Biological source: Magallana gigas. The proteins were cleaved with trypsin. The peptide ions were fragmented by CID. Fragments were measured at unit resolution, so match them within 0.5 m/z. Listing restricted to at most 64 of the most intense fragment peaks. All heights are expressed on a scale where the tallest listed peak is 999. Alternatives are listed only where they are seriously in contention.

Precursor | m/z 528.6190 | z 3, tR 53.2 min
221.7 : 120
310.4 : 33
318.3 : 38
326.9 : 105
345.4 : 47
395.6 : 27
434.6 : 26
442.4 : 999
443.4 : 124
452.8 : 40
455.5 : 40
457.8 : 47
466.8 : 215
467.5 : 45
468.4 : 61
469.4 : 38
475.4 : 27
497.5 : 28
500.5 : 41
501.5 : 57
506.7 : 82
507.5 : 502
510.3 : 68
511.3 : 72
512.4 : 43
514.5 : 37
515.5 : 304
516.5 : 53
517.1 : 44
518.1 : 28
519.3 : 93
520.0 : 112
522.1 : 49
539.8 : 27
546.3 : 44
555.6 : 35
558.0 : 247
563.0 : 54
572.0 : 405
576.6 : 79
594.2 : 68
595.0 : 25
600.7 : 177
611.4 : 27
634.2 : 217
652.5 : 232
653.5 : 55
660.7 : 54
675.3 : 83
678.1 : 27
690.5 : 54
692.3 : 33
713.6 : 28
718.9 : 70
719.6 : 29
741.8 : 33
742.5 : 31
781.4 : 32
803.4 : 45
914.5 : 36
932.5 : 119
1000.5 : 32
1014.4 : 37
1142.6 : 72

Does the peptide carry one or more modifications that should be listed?
Yes, this peptide carries oxidation on M1.

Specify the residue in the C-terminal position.
Arginine (R).

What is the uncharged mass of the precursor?
Result 1582.835 Da; calc: (m/z − 1.00728) × 3.

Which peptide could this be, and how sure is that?
M[+15.9949]GLDIEKEPIPGIR
Reliability: 0.99

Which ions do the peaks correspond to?
221.7 [y(4)^2], 318.3 [b(3)], 326.9 [y(6)^2], 345.4 [y(3)], 442.4 [y(4)], 443.4 [y(4)+i], 455.5 [y(8)^2], 466.8 [b(8)^2], 506.7 [b(9)-NH3^2 or b(9)-H2O^2], 515.5 [b(9)^2], 520.0 [y(9)^2], 546.3 [b(5)], 572.0 [b(10)^2], 576.6 [y(10)^2], 634.2 [y(11)^2], 652.5 [y(6)], 653.5 [y(6)+i], 675.3 [b(6)], 690.5 [y(12)^2], 781.4 [y(7)], 803.4 [b(7)], 914.5 [b(8)-H2O], 932.5 [b(8)], 1142.6 [b(10)]

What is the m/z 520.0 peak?
The annotation at m/z 520.0 is y(9)^2, which stands for the last 9 residues (EKEPIPGIR), charge 2+.

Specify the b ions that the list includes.
b3, b5, b6, b7, b8, b9 and b10.